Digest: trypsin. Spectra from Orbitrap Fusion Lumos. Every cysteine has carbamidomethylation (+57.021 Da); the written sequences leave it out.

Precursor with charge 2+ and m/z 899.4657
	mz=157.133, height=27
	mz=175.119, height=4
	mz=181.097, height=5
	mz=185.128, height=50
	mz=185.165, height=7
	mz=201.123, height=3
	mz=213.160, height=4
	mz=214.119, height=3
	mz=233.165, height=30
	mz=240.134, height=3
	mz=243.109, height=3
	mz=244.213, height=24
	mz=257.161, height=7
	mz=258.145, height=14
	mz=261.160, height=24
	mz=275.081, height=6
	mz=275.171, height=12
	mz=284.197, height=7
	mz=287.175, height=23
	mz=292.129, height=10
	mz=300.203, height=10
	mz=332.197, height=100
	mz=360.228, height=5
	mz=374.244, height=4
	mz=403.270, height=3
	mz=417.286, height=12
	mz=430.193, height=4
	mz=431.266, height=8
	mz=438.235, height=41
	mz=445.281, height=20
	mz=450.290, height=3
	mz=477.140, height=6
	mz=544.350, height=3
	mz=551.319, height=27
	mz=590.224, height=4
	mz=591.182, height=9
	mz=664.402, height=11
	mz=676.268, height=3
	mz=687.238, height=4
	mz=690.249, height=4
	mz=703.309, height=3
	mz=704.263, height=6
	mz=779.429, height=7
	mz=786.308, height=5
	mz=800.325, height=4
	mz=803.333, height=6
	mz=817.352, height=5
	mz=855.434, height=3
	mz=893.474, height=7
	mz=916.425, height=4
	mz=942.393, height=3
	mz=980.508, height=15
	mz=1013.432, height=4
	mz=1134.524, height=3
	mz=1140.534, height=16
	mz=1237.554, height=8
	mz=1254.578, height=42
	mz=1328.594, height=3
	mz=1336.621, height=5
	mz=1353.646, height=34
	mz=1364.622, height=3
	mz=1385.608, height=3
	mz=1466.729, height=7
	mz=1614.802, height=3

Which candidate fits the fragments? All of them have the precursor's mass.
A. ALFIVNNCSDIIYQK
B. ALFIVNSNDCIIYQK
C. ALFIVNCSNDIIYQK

Answer: C

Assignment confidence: high, 99%
Interpreted peaks:
275.171  y2
438.235  y3
551.319  y4
664.402  y5
779.429  y6
893.474  y7
980.508  y8
1140.534  y9
1254.578  y10
1353.646  y11
1466.729  y12
185.128  b2
332.197  b3
445.281  b4
544.350  b5
1134.524  b10
257.161  y2-18
258.145  y2-17
1237.554  y10-17
1336.621  y11-17
855.434  y14-17^2+
157.133  a2
417.286  a4
185.165  int IV-28
213.160  int IV
214.119  int VN
233.165  int LF-28
261.160  int LF
275.081  int NC
292.129  int YQ
360.228  int FIV
374.244  int LFI
430.193  int SNDI
477.140  int CSND